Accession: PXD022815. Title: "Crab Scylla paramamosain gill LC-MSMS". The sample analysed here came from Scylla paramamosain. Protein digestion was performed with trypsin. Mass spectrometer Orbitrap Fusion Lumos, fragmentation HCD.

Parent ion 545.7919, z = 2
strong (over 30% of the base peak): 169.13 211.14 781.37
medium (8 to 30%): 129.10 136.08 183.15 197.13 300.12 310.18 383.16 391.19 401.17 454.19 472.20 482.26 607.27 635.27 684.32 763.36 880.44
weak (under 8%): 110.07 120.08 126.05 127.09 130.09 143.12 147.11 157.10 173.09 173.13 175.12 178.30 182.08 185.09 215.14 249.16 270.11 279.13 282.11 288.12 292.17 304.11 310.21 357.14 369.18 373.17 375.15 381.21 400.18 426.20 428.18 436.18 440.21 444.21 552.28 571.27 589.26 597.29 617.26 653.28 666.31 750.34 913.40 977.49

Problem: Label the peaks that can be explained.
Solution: y1 +K at 147.11, y2 +Y at 310.18, y3 +A at 381.21, y4 +T at 482.26, y5 +D at 597.29, y6 +S at 684.32, y7 +P at 781.37, y7^2+ at 391.19, y8 +V at 880.44, y9 +P at 977.49, b2 +LP at 211.14, b3 +V at 310.21, y1-H2O at 129.10, y1-NH3 at 130.09, y2-H2O at 292.17, y6-H2O at 666.31, y7-H2O at 763.36, a2 at 183.15, int PS-CO at 157.10, int PV-CO at 169.13, int TA at 173.09, int PS at 185.09, int PV at 197.13, int DTA-H2O at 270.11, int PSD-H2O at 282.11, int DTA at 288.12, int PSD at 300.12, int SDT at 304.11, int SDTA at 375.15, int PSDT at 401.17, int PSDTA at 472.20, int PSDTAY at 635.27, immonium Y at 136.08

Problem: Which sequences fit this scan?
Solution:
1) LPVPSDTAYK: firm

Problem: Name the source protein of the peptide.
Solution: Alpha-mannosidase (O3P69_014505, A0AAW0TCB6), residues 503 to 512.

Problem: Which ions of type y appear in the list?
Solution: y1, y2, y3, y4, y5, y6, y7, y8 and y9.

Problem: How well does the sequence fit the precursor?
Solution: The deviation from the calculated m/z of 545.7926 is -1.3 ppm.

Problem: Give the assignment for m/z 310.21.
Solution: The m/z 310.21 peak is b3, meaning the first 3 residues (LPV), charge 1+.